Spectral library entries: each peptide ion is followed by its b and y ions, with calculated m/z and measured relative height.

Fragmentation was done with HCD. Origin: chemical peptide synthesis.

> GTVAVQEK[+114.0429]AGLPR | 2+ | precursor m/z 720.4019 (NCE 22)
175.12	8	y1+
272.17	96	y2+
329.18	30	b4+
385.26	23	y3+
428.25	26	b5+
442.28	35	y4+
513.31	37	y5+
556.31	43	b6+
591.83	49	y10++
641.37	16	y11++
755.45	29	y6+
884.49	39	y7+
927.49	14	b8+
998.53	27	b9+
1012.55	100	y8+
1055.55	13	b10+
1111.62	38	y9+
1168.63	93	b11+
1182.66	27	y10+

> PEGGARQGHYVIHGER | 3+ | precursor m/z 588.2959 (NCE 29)
175.12	12	y1+
227.10	17	b2+
249.62	3	y4++
284.12	4	b3+
306.17	3	y5++
361.18	7	y3+
437.23	7	y7++
445.71	22	b9++
498.24	21	y4+
527.25	33	b10++
576.78	22	b11++
598.30	3	y10++
611.33	20	y5+
633.32	10	b12++
701.85	5	b13++
710.39	20	y6+
740.38	7	y13++
768.89	100	y14++
794.88	4	b15++
833.41	73	y15++
873.46	13	y7+
890.42	7	b9+
1265.64	3	b12+

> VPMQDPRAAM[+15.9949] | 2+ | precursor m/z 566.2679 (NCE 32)
166.05	10	y1+
197.13	12	b2+
237.09	4	y2+
308.13	1	y3+
328.17	2	b3+
402.69	2	y7++
456.23	2	b4+
468.21	4	y8++
516.73	70	y9++
561.28	100	y5+
571.25	13	b5+
676.31	11	y6+
804.37	28	y7+
935.41	28	y8+
966.48	1	b9+
1032.46	6	y9+

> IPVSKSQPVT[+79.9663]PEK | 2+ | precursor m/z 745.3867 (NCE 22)
147.11	5	y1+
211.14	13	b2+
310.21	15	b3+
373.21	59	y3+
397.24	12	b4+
525.34	26	b5+
554.22	11	y4+
590.78	6	y10++
612.37	12	b6+
640.32	11	y11++
672.33	15	b12++
688.84	100	y12++
740.43	52	b7+
750.34	60	y6+
936.55	21	b9+
965.43	36	y8+
1093.53	8	y9+
1117.57	10	b10+
1180.56	17	y10+
1279.63	10	y11+